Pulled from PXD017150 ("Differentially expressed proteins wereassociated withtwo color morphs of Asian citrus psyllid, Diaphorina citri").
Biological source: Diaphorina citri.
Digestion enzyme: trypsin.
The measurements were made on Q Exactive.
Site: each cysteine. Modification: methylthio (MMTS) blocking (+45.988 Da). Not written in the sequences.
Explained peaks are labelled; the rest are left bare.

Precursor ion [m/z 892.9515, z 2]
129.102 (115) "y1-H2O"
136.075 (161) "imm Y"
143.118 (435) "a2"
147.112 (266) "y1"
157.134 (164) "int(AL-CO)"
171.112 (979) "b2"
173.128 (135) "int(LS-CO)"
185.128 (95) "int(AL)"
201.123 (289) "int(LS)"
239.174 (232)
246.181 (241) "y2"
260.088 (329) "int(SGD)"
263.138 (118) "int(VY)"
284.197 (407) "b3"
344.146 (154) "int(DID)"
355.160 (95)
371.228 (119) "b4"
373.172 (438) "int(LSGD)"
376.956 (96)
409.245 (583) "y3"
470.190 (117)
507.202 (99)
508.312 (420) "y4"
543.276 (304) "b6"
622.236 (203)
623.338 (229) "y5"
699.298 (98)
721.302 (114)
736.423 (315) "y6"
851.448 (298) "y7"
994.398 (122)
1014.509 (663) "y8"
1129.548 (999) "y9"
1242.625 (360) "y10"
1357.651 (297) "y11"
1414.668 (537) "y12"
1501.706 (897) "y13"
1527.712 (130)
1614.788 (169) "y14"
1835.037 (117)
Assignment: VALSGDIDYDLDVYVK
P(correct): 99%
Chemical formula: C81H125N17O28 | Calculated monoisotopic mass: 1783.8880 Da | Precursor mass error: +0.3 ppm | Share of listed intensity explained: 88% | Cleavages seen: 14 of 15 | Protein match: LOW QUALITY PROTEIN: apolipophorins-like (LOC103505251, A0A3Q0IJI9) | Position in protein: 734-749